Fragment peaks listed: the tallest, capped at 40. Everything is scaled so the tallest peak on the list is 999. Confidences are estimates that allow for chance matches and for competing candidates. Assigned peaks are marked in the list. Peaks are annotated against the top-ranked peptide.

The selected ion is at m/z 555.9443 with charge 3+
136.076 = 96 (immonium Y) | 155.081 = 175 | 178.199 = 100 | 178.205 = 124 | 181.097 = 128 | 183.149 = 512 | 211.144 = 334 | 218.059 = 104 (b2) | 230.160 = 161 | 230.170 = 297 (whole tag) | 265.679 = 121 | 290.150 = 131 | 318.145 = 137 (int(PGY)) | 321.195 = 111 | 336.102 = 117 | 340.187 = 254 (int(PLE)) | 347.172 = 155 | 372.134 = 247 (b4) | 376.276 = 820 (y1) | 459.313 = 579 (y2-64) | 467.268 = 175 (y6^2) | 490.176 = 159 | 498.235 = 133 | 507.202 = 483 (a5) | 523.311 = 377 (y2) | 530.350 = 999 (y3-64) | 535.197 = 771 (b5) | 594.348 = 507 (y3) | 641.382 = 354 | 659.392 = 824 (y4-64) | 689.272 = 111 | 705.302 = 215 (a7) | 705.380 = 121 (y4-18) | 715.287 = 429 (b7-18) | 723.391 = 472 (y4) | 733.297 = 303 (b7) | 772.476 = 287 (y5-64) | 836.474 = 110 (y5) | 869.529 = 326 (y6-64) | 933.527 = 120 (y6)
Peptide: C[+57.0215]GPGYPTPLEAM[+15.9949]K[+229.1629] (0.99)
Modifications: carbamidomethylation on C1, oxidation on M12 and a TMT 6/10/11-plex tag on K13
Elemental formula: C70[13C]4H117N16[15N]O22S2
Theoretical neutral mass: 1664.8105 Da
Mass error: +0.3 ppm
Explained intensity: 76%
Backbone bonds with an ion: 9 of 12
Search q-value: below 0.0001
Source protein: Selenium-binding protein 2 (Selenbp2, Q63836)
Protein positions: 8-20
Precursor neutral mass: 1664.811 Da

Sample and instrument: Taxonomy: Mus musculus. The protein sample was treated with trypsin for digestion. Instrument: Orbitrap Fusion Lumos; fragmentation: HCD.